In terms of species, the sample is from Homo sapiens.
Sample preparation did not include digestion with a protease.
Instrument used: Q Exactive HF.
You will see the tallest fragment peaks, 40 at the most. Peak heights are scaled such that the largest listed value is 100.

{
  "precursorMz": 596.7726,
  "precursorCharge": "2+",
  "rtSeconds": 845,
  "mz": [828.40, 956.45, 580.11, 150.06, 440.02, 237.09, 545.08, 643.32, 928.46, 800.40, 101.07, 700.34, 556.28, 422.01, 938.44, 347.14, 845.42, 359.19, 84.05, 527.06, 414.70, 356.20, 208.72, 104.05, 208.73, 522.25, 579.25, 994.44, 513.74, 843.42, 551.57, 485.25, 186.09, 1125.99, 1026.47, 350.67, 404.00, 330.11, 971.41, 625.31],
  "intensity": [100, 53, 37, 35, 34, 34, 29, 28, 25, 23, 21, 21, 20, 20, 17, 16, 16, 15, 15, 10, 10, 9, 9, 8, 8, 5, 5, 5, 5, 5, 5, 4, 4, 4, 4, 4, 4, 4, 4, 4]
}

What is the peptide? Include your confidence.
AQREASGQQSM
Posterior probability: 99%

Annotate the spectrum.
b8	828.40
b9	956.45
y1	150.06
y2	237.09
b6	643.32
a9	928.46
a8	800.40
imm Q	101.07
b7	700.34
b5	556.28
b9-H2O	938.44
y3-H2O	347.14
imm E-H2O	84.05
b8(2+)	414.70
b3	356.20
imm M	104.05
b10(2+)	522.25
b10-NH3(2+)	513.74
b4	485.25
int GQ	186.09
b10-NH3	1026.47
b7(2+)	350.67
b6-H2O	625.31

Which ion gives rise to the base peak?
The peak at m/z 828.40 belongs to b8, i.e. the first 8 residues (AQREASGQ), charge 1+.

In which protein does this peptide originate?
Arginine/serine-rich protein PNISR (PNISR, Q8TF01), residues 43 to 53.

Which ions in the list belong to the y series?
y1 and y2.

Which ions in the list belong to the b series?
b3, b4, b5, b6, b7, b8, b9 and b10.